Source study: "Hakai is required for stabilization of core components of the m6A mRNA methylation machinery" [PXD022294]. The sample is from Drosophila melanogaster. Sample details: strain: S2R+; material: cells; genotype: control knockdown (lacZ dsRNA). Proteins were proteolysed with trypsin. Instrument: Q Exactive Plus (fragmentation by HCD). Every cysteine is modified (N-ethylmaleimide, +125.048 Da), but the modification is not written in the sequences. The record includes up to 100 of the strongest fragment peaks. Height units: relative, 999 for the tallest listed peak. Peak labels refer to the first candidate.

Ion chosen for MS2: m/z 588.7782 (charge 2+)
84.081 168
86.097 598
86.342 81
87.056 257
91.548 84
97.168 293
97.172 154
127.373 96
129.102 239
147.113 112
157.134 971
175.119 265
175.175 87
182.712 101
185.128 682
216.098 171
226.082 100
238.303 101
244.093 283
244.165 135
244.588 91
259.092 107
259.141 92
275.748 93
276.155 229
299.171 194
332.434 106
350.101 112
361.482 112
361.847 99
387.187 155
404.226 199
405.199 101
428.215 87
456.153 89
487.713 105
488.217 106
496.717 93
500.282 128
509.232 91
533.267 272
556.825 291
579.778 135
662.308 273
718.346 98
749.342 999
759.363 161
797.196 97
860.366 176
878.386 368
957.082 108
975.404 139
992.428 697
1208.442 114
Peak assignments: 175.119 is y1 | 404.226 is y3 | 533.267 is y4 | 662.308 is y5 | 749.342 is y6 | 878.386 is y7 | 992.428 is y8 | 496.717 is y8^2+ | 185.128 is b2 | 299.171 is b3 | 428.215 is b4 | 259.141 is y2-17 | 860.366 is y7-18 | 975.404 is y8-17 | 487.713 is y8-18^2+ | 157.134 is a2 | 579.778 is precursor-18^2+ | 216.098 is int NE-28 | 226.082 is int NE-18 | 244.093 is int NE | 259.092 is int EE | 86.097 is imm. L/I | 87.056 is imm. N | 488.217 is y8-18^2+ M+1
Top hit: ALNESEEQTR - confident, 99%
Modified residues: none
Chemical formula: C46H77N15O21
Intensity explained: 65%
Cleavages seen: 7 of 9
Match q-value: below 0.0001
Species: Drosophila melanogaster
Precursor neutral mass: 1175.542 Da
Order not shown by the fragments: A1-L2, Q8-T9